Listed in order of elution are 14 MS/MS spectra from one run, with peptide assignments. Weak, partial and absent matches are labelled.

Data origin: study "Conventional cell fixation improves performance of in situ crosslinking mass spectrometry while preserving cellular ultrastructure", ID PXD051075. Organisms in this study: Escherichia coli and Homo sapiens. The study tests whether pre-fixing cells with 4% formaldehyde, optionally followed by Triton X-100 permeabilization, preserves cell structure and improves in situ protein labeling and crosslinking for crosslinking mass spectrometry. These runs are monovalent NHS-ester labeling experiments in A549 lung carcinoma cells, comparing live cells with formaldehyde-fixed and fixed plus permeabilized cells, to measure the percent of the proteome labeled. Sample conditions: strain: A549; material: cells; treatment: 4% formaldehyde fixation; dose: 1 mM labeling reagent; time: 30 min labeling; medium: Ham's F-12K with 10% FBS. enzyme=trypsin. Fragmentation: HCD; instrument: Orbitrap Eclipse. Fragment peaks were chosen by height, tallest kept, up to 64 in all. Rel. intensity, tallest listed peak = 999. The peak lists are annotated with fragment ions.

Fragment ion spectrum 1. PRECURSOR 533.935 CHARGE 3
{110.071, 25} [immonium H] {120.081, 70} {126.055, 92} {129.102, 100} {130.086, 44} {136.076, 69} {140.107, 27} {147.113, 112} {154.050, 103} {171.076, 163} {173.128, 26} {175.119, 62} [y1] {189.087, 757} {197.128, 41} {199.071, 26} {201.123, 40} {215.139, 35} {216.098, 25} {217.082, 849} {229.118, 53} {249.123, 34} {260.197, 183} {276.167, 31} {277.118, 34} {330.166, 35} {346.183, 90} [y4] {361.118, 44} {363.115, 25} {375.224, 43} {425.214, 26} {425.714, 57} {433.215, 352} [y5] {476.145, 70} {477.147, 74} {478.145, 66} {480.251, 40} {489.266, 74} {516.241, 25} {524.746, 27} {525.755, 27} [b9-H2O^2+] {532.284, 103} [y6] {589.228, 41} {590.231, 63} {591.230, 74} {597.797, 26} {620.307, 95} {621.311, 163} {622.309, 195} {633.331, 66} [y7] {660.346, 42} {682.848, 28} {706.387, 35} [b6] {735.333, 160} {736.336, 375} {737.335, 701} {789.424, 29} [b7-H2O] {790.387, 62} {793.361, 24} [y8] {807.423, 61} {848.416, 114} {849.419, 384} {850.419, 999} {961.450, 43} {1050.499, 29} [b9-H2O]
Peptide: LGK[Propionyl]HDVTC[Carbamidomethyl]TVSGGGR, probability 0.35

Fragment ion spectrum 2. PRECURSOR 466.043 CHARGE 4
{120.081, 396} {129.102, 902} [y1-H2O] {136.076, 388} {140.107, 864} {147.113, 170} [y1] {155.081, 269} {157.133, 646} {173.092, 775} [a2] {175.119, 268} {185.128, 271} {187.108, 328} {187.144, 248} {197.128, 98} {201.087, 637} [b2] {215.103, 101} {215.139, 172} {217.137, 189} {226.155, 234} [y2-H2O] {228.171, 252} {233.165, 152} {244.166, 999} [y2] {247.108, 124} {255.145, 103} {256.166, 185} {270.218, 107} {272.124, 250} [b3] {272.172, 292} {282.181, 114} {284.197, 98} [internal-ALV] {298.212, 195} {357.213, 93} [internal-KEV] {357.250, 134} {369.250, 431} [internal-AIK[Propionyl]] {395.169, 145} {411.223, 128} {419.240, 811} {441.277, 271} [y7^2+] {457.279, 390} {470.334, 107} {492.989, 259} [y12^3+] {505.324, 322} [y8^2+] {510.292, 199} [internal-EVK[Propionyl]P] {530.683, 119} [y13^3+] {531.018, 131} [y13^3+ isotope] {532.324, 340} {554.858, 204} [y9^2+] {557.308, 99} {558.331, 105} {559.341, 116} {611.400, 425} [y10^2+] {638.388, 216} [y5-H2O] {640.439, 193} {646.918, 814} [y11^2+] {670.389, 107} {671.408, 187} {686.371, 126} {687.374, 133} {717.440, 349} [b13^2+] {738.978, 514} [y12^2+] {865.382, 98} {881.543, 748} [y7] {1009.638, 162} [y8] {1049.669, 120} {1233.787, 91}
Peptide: AEAIK[Propionyl]ALVKPKEVK[Propionyl]PK, probability 0.85
Modified residues: propionylation on K5 and propionylation on K14
Organism: Homo sapiens

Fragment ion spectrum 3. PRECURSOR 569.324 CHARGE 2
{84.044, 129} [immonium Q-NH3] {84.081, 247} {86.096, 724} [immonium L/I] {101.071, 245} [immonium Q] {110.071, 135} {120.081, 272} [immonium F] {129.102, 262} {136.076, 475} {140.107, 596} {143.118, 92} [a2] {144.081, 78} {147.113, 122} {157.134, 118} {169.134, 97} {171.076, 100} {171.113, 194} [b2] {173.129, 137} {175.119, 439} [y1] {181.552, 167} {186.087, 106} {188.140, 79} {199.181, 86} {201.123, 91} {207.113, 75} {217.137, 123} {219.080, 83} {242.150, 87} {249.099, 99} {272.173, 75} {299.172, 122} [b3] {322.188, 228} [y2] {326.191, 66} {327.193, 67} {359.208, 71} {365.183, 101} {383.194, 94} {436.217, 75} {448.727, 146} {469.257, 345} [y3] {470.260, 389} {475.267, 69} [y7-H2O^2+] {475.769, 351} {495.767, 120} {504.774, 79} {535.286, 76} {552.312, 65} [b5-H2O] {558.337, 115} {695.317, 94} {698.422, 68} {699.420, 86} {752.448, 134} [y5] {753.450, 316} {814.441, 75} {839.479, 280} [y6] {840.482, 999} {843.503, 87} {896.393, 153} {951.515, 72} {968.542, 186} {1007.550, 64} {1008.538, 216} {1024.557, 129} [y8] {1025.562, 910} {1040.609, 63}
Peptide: IGQSK[Propionyl]VFFR, probability 0.90
Modified residues: propionylation on K5
Organism: Homo sapiens

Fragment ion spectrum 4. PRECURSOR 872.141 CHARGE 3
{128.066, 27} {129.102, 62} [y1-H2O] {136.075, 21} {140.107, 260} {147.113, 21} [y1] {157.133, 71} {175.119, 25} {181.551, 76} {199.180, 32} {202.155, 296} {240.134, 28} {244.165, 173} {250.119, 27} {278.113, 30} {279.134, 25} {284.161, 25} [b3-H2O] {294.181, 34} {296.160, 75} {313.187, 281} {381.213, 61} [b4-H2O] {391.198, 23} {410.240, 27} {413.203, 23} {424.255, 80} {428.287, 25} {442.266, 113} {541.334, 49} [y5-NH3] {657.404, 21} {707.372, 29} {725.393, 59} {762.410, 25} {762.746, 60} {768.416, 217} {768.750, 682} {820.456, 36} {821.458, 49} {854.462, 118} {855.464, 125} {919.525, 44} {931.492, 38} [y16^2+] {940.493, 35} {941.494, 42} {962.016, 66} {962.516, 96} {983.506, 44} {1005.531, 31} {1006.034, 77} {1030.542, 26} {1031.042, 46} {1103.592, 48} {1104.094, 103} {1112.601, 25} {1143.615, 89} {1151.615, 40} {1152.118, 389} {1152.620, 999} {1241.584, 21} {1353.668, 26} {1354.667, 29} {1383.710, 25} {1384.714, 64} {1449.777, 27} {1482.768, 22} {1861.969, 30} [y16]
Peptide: LSTPIAGLDNINVFLKAC[Carbamidomethyl]EQIGLK, probability 0.25

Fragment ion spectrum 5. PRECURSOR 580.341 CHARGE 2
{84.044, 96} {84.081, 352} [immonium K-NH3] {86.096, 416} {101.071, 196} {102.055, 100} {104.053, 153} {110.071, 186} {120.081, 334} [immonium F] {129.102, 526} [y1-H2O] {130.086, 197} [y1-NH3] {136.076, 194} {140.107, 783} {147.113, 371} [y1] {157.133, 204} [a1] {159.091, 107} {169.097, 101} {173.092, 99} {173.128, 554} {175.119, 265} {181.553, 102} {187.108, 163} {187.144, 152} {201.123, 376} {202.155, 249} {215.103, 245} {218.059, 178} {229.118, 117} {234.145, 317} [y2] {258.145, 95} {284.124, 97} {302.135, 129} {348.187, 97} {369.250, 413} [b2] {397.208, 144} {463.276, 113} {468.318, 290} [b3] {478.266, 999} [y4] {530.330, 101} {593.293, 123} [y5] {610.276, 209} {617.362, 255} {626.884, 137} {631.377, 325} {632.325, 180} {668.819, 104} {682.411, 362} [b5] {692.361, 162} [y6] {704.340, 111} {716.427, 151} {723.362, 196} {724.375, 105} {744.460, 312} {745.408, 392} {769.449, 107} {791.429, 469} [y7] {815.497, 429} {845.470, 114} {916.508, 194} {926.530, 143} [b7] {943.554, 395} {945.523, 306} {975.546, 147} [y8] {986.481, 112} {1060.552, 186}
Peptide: K[Propionyl]K[Propionyl]VVDPFSK, probability 0.85
Modified residues: propionylation on K1 and propionylation on K2
Organism: Homo sapiens

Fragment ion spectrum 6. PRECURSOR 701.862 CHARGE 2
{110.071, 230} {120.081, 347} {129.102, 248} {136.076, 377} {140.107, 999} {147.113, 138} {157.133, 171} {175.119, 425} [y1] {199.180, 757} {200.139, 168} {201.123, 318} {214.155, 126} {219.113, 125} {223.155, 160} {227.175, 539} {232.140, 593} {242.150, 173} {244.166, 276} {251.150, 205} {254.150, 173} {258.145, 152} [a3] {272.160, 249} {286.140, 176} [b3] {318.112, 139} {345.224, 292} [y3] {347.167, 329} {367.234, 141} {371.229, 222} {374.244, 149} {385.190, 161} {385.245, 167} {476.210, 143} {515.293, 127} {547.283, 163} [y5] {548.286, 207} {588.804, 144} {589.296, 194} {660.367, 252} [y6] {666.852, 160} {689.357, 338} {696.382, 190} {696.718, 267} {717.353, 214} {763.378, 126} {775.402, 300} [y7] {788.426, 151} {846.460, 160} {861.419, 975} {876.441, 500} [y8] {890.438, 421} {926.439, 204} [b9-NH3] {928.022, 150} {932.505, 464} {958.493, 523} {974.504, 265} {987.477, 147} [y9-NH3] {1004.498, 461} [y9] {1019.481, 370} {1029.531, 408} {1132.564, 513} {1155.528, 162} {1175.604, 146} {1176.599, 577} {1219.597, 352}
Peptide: IGN[Deamidated]LQTDLSDGLR, probability 0.95
Modified residues: deamidation on N3
Organism: Homo sapiens

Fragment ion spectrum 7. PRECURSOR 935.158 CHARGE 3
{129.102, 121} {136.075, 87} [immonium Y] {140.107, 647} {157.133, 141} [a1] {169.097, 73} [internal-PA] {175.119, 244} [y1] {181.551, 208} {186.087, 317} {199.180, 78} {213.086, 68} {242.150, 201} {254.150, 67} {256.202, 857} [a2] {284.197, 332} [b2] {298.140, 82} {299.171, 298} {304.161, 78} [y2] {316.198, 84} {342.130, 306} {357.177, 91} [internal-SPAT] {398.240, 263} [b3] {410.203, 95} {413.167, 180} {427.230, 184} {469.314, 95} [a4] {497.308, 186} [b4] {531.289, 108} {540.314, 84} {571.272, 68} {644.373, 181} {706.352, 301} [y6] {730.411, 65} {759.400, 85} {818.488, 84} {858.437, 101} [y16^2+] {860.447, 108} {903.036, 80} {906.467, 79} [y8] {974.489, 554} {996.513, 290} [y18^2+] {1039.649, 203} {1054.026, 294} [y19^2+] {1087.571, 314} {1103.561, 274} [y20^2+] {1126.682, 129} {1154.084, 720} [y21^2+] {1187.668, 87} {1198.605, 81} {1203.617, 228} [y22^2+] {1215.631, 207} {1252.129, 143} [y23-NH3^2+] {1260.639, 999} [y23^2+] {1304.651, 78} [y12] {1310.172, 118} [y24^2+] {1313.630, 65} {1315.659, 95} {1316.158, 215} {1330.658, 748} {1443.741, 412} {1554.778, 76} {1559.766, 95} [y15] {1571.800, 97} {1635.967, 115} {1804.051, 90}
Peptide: K[Propionyl]VNVTVDYIRPASPATETVPAFSER, probability 0.90
Modified residues: propionylation on K1
Organism: Homo sapiens

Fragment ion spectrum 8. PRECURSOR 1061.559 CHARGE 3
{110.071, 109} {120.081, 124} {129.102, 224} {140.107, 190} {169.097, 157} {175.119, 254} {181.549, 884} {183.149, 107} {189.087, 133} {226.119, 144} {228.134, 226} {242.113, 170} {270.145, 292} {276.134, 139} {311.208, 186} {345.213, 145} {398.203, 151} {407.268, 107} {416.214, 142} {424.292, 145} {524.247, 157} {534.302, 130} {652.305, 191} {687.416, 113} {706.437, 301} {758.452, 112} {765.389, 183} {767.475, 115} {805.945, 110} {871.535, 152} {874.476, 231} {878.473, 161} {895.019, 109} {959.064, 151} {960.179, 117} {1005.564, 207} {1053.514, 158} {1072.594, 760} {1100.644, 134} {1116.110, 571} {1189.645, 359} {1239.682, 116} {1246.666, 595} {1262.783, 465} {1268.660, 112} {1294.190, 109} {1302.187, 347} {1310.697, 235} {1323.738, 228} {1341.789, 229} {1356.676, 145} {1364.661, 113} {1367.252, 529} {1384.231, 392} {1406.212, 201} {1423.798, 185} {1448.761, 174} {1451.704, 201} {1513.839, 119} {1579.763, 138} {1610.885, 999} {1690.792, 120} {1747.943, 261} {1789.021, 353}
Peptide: unknown

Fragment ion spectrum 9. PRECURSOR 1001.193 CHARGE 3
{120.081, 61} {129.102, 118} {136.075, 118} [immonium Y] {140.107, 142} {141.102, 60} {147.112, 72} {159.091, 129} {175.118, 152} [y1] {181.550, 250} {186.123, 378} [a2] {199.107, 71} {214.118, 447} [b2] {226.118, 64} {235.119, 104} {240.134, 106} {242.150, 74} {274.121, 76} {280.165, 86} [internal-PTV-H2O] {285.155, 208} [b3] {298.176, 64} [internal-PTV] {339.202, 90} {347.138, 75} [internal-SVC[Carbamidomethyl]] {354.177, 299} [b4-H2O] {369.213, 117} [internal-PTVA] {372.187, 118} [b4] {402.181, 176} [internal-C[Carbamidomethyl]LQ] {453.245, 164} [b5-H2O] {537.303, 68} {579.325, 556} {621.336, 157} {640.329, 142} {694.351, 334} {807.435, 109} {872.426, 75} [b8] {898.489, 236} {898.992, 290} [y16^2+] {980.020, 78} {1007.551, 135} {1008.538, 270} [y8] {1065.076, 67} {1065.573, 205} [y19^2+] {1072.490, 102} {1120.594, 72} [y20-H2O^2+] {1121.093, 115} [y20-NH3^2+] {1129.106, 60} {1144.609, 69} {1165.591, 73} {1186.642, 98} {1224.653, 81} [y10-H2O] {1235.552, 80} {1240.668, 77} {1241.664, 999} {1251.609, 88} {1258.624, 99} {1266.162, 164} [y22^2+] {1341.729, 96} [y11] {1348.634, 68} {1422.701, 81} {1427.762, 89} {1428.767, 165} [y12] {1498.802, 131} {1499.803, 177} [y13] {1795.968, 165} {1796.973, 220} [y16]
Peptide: NVASVC[Carbamidomethyl]LQIGYPTVASVPHSIINGYK[Carboxymethyl]R, probability 0.35

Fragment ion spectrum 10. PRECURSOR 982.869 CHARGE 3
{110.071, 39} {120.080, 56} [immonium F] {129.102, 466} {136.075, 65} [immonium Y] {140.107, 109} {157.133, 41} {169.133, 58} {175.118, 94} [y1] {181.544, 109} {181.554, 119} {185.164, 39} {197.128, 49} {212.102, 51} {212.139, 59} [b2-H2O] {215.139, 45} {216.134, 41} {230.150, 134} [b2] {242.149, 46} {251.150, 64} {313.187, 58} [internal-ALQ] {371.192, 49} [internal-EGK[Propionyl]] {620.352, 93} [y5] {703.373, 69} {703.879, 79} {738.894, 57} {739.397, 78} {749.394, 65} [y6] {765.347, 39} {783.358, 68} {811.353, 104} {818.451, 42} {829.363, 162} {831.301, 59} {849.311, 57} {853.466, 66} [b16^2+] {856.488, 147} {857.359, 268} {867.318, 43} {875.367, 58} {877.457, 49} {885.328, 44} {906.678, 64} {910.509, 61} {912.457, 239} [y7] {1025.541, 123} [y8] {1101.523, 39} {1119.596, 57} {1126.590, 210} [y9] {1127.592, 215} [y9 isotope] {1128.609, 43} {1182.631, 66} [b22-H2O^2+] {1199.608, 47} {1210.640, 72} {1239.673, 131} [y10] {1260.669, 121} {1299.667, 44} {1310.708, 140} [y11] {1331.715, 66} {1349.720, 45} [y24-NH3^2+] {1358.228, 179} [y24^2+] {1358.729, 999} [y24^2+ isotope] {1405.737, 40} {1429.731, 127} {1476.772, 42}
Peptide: TKPVTGNLRPEEALQALTIYEGK[Propionyl]FGR at M+2, probability 0.40

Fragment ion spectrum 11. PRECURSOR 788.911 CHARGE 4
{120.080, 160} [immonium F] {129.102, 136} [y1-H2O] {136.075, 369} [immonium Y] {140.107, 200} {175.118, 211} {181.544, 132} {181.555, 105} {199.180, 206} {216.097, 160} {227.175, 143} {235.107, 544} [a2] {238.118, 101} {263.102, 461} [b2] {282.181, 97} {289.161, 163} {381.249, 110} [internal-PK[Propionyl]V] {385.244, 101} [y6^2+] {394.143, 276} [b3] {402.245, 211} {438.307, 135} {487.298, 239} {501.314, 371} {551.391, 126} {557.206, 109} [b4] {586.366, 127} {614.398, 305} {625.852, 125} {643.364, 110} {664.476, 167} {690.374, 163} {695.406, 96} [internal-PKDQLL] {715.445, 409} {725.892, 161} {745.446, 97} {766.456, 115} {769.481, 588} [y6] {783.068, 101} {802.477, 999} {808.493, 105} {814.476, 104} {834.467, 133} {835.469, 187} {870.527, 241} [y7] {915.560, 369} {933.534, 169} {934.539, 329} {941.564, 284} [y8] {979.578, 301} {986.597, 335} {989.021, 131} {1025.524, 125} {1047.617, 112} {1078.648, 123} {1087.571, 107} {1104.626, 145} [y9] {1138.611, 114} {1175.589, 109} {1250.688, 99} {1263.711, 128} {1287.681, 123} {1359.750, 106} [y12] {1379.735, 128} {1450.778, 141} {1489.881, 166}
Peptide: DFMYVSQDPKDQLLLGPTYATPK[Propionyl]VLEK, probability 0.40

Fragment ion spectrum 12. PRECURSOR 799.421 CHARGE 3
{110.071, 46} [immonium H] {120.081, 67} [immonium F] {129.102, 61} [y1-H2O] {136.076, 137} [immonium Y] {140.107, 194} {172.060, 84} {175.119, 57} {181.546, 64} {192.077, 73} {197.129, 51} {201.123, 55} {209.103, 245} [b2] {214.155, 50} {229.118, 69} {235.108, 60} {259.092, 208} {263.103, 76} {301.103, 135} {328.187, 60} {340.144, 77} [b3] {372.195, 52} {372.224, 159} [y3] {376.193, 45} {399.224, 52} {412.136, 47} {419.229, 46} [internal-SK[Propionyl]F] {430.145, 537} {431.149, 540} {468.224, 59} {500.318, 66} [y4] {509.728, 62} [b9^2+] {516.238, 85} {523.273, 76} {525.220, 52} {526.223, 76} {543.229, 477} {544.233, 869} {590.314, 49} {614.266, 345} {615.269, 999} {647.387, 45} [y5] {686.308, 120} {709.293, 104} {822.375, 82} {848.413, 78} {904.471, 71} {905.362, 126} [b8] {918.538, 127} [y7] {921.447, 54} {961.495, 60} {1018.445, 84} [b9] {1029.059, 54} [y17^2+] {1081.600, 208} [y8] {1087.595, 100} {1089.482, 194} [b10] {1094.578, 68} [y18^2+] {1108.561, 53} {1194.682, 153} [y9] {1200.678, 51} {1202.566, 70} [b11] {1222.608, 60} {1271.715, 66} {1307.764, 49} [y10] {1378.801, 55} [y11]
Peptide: AHMGMFTELAILYSK[Propionyl]FKPQK, probability 0.85
Modified residues: propionylation on K15

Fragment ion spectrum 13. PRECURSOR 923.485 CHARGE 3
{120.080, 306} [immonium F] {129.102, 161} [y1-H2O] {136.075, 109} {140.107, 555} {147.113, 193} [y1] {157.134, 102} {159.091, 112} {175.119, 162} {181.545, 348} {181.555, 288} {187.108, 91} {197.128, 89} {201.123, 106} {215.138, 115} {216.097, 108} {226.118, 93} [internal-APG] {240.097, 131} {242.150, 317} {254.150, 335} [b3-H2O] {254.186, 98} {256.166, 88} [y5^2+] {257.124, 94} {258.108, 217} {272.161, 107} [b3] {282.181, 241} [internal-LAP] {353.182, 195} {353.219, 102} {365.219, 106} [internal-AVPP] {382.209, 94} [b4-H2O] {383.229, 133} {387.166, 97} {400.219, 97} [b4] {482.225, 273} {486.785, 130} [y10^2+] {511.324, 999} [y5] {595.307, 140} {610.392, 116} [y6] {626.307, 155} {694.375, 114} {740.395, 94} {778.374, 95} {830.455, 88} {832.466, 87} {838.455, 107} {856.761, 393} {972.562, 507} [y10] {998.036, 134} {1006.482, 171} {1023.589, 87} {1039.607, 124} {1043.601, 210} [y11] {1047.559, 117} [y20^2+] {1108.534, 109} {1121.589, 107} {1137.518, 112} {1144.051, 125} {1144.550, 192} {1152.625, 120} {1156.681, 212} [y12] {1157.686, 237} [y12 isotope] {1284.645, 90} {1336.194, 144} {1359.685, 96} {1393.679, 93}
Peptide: GTLQQFVDN[Deamidated]FFQSVLAPGHAVPPAVK, probability 0.80; GTLQQFVDNFFQ[Deamidated]SVLAPGHAVPPAVK, probability 0.10
Too few site-determining ions to place the modification firmly.
Organism: Homo sapiens

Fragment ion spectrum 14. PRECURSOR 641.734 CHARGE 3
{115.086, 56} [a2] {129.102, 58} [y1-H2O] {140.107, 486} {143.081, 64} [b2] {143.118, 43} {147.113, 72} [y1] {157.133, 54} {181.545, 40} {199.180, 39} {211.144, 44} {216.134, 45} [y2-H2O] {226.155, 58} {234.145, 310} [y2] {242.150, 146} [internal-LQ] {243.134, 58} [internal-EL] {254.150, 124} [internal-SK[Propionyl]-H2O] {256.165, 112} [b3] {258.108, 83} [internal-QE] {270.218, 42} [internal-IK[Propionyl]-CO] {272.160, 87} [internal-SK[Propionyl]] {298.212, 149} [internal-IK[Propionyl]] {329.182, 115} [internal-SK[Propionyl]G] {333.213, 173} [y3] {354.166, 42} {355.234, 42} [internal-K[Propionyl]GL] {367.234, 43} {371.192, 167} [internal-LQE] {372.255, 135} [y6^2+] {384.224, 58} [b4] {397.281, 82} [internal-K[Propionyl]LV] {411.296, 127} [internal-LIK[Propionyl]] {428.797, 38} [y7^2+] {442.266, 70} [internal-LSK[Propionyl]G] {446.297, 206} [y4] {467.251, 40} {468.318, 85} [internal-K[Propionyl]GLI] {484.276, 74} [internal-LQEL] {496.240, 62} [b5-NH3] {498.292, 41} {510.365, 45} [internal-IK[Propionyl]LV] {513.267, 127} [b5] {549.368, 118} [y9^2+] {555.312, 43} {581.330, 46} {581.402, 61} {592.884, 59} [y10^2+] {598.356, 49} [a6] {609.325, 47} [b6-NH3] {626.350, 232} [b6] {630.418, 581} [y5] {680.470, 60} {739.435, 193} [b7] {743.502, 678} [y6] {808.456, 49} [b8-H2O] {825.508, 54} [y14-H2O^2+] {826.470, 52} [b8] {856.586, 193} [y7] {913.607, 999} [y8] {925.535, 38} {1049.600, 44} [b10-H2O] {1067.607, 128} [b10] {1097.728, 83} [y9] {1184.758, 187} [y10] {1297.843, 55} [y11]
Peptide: AALQELLSK[Propionyl]GLIK[Propionyl]LVSK, probability 0.90
Modified residues: propionylation on K9 and propionylation on K13
Organism: Homo sapiens